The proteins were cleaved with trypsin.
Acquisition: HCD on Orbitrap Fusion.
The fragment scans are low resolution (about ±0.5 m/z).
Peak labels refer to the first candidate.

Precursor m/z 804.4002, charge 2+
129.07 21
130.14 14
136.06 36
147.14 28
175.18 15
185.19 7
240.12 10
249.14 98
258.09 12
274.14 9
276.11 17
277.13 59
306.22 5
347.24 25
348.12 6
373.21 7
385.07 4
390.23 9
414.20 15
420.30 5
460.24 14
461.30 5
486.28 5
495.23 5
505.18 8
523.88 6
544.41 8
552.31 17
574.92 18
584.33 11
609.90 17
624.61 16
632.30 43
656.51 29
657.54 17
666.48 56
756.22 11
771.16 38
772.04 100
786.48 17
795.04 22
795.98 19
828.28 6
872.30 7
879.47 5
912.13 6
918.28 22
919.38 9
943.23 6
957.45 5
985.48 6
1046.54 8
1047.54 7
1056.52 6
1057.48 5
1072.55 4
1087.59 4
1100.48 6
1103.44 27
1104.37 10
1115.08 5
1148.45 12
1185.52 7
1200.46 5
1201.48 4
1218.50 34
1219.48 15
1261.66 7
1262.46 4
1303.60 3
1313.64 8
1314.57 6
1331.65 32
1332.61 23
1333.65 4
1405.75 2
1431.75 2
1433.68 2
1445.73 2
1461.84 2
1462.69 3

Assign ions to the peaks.
147.14 is y1+, 276.11 is y2+, 347.24 is y3+, 460.24 is y4+, 918.28 is y8+, 1046.54 is y9+, 523.88 is y9++, 1103.44 is y10+, 552.31 is y10++, 1218.50 is y11+, 609.90 is y11++, 1331.65 is y12+, 666.48 is y12++, 277.13 is b2+, 390.23 is b3+, 505.18 is b4+, 1148.45 is b10+, 574.92 is b10++, 1261.66 is b11+, 1332.61 is b12+, 129.07 is y1-H2O+, 258.09 is y2-H2O+, 1200.46 is y11-H2O+, 1313.64 is y12-H2O+, 373.21 is b3-NH3+, 249.14 is a2+, 1433.68 is a13+, 461.30 is y4+ isotope, 1104.37 is y10+ isotope, 1219.48 is y11+ isotope, 1262.46 is b11+ isotope, 1333.65 is b12+ isotope

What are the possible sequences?
YILDGKDNNDIAEK
P(correct): 99%